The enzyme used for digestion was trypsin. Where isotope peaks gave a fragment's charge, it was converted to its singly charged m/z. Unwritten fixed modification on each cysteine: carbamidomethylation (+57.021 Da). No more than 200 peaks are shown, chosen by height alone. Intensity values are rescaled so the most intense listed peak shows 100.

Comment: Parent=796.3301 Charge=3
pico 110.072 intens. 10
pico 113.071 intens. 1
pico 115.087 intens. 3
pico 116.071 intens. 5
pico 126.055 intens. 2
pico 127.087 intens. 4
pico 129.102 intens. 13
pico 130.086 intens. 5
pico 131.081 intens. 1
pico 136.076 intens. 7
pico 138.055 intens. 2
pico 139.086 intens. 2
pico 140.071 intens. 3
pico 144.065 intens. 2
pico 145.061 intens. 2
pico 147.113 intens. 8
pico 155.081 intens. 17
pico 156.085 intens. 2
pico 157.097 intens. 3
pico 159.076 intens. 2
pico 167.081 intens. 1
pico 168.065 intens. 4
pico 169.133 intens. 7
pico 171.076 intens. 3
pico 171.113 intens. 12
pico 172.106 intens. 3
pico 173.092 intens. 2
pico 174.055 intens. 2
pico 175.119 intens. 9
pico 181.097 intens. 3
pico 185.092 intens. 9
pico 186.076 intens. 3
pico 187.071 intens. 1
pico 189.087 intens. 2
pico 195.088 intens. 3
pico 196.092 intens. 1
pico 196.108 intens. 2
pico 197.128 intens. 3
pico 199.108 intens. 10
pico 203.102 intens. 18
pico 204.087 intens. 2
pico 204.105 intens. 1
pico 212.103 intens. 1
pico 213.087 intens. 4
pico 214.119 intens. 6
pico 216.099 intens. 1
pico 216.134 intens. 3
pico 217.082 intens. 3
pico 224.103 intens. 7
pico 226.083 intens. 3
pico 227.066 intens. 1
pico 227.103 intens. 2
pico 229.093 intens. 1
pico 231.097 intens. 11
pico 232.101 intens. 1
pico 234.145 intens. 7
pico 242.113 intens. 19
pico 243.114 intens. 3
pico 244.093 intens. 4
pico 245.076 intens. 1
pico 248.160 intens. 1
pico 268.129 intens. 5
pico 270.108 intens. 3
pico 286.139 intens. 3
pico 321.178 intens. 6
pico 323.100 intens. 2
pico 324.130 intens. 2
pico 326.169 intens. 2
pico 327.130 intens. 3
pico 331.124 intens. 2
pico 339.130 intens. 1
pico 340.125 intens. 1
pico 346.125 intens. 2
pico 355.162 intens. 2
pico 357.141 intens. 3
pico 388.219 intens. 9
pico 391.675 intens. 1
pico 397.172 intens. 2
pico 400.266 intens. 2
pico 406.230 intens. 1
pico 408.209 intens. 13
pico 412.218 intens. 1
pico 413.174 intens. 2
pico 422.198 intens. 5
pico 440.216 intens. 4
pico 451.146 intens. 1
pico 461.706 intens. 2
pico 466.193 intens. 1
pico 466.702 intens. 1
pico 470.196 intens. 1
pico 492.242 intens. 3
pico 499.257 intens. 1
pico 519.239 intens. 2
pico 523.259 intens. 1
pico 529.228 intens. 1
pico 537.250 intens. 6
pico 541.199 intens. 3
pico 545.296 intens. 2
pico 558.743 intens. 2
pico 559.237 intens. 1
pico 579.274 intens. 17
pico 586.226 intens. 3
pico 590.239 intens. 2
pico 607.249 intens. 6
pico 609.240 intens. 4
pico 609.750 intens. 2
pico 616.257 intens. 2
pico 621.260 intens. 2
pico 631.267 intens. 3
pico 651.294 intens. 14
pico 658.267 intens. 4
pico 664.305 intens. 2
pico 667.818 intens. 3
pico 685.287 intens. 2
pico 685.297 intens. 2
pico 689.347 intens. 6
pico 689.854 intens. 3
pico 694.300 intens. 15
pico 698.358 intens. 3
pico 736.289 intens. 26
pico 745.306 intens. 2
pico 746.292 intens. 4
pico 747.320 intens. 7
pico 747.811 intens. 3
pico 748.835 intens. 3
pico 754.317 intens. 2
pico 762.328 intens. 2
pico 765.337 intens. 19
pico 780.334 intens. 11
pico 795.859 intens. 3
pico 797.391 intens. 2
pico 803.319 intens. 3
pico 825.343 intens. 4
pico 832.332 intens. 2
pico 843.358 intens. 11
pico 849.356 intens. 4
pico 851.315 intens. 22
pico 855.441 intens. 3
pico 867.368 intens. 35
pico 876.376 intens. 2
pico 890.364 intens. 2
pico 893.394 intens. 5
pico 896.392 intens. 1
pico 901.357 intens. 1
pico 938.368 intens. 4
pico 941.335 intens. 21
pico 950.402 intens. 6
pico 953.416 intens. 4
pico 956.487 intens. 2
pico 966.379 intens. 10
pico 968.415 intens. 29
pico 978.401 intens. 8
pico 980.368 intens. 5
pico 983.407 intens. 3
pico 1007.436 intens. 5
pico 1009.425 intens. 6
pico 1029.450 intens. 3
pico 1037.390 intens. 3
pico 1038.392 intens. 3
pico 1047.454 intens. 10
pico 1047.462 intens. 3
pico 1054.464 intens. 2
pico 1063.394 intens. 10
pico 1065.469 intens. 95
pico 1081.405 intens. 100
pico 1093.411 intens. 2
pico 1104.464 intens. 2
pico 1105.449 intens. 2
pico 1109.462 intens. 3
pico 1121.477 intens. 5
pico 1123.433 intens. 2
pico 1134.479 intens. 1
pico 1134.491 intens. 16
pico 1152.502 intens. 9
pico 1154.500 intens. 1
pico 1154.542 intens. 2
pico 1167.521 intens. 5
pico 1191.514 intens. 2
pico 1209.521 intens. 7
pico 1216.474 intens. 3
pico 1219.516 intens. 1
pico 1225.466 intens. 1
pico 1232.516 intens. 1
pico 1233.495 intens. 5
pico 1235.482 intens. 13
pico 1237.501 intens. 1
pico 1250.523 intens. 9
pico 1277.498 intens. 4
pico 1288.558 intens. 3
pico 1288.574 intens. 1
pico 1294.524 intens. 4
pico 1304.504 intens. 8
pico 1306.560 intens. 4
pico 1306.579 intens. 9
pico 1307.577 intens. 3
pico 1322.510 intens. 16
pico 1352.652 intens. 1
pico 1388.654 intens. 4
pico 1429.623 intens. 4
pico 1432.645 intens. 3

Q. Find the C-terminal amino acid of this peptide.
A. K = lysine.

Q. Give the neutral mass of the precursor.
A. 2385.968 Da; that is (m/z − 1.00728) times 3.

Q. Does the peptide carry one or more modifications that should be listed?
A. No, none.

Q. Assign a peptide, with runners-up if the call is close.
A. TEDERDGYDPGSPTSENESSSK - very high, 99%

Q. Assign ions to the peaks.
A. y1 = 147.11 | y2 = 234.15 | y3 = 321.18 | y4 = 408.21 | y5 = 537.25 | y6 = 651.29 | y7 = 780.33 | y8 = 867.37 | y9 = 968.42 | y10 = 1065.47 | y11 = 1152.50 | y12 = 1209.52 | y13 = 1306.58 | b2 = 231.10 | b3 = 346.13 | b5 = 631.27 | b6 = 746.29 | b7 = 803.32 | b8 = 966.38 | b9 = 1081.41 | b11 = 1235.48 | b12 = 1322.51 | y1-H2O = 129.10 | y1-NH3 = 130.09 | y2-H2O = 216.13 | y5-H2O = 519.24 | y7-H2O = 762.33 | y8-H2O = 849.36 | y9-H2O = 950.40 | y10-H2O = 1047.46 | y11-H2O = 1134.49 | y12-H2O = 1191.51 | y13-H2O = 1288.56 | b2-H2O = 213.09 | b9-H2O = 1063.39 | b11-H2O²⁺ = 609.24 | b12-H2O = 1304.50 | a2 = 203.10 | a12 = 1294.52 | internal PG-CO = 127.09 | internal GS = 145.06 | internal PG = 155.08 | internal SP-CO = 157.10 | internal SP-H2O = 167.08 | internal TS-H2O = 171.08 | internal PT-CO = 171.11 | internal PT-H2O = 181.10 | internal SP = 185.09 | internal TS = 189.09 | internal PT = 199.11 | internal EN-CO = 216.10 | internal SE = 217.08 | internal PGS-H2O = 224.10 | internal EN-H2O = 226.08 | internal ED-H2O = 227.07 | internal PGS = 242.11 | internal EN = 244.09 | internal ED = 245.08 | internal SPT-H2O = 268.13 | internal DPG = 270.11 | internal SPT = 286.14 | internal SEN = 331.12 | internal DPGS = 357.14 | internal PGSPT = 440.22 | internal DGYD = 451.15 | internal PTSEN = 529.23 | internal PTSENE = 658.27 | imm. Y = 136.08 | internal PG+i = 156.09 | a2+i = 204.11 | b2+i = 232.10 | internal PGS+i = 243.11 | y13+i = 1307.58

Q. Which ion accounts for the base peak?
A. The ion at m/z 1081.405 is b9, corresponding to the first 9 residues (TEDERDGYD), charge 1+.

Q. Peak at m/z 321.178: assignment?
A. mz=321.178; ion=y3; description=the last 3 residues (SSK), charge 1+

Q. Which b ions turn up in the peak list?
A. b2, b3, b5, b6, b7, b8, b9, b11 and b12.

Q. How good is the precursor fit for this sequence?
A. The computed m/z is 796.3300; the error is therefore +0.2 ppm.